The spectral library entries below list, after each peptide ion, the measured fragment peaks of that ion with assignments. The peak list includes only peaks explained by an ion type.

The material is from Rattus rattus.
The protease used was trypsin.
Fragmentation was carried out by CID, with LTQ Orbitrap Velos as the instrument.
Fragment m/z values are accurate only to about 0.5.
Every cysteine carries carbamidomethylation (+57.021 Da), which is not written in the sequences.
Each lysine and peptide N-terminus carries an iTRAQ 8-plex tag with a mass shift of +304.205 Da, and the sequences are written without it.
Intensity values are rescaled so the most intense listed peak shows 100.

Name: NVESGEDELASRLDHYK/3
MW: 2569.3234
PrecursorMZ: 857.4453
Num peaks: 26
419.3 23 b1
451.4 30 y1
452.4 6 y1 iso1
518.3 15 b2
614.4 12 y2
647.4 19 b3 or y8 2+
704.2 11 y9 2+
751.5 74 y3
752.5 20 y3 iso1
759.4 6 y10-H2O 2+
768.7 28 y10 2+
796.4 6 b12 2+
910.7 100 b14 2+
920.5 7 b6
962.8 12 y14 2+
979.4 14 y5 or b15 2+
1035.5 38 b7
1036.6 15 b7 iso1
1060.8 11 b16 2+
1076.8 12 y16 2+
1164.5 12 b8
1204.8 15 y7-H2O
1205.8 19 y7-NH3
1206.8 8 y7-NH3 iso1
1820.1 8 b14
1821.0 6 b14 iso1
Probability correct: 99%

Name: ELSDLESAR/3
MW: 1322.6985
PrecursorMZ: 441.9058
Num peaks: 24
175.2 3 y1
288.4 13 y5 2+
317.9 17 b3 2+
333.3 57 y3
345.8 12 y6 2+
366.4 12 b4-H2O 2+
375.4 28 b4 2+
380.5 9 y7-H2O 2+ or y7-NH3 2+
389.4 21 y7 2+
406.2 2 a1
462.3 100 y4
463.2 19 y4 iso1
487.3 11 b6-H2O 2+
496.4 40 b6 2+
539.9 10 b7 2+
547.3 32 b2
548.3 6 b2 iso1
575.2 20 y5 or b8 2+
634.2 13 b3
635.2 3 b3 iso1
690.2 15 y6
691.2 4 y6 iso1
749.2 62 b4
750.2 18 b4 iso1
Probability correct: 99%

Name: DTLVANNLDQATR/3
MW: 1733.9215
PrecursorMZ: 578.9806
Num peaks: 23
276.3 15 y2
459.6 9 b6 2+
466.3 10 y8 2+
475.4 24 y4
502.0 30 y9 2+
517.0 99 b7 2+
521.4 12 b2
590.3 100 y5
591.2 28 y5 iso1
616.4 9 b3-H2O
634.3 86 b3
635.3 18 b3 iso1
703.3 32 y6
704.3 10 y6 iso1
730.2 48 b11 2+
733.3 85 b4
734.3 23 b4 iso1
772.0 11 b12-H2O 2+
780.9 46 b12 2+
804.3 31 b5
805.3 8 b5 iso1
817.2 15 y7
818.2 6 y7 iso1
Probability correct: 99%

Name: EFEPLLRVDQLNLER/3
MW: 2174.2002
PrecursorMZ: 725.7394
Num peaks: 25
434.3 47 b1
531.3 7 y4
553.3 10 a2
581.4 28 b2
595.6 11 b7 2+
644.4 7 y5
682.3 18 a3
702.5 41 b9 2+
733.7 60 y12 2+
754.5 10 y6-H2O
766.7 11 b10 2+
772.5 89 y6
773.5 27 y6 iso1
798.2 12 y13 2+
823.2 11 b11 2+
871.8 71 y14 2+
880.2 23 b12 2+
887.5 13 y7
888.6 8 y7 iso1
920.6 13 b5
936.3 100 b13 2+
986.6 20 y8
987.6 13 y8 iso1
1001.3 25 b14 2+
1125.7 7 y9-NH3
Probability correct: 99%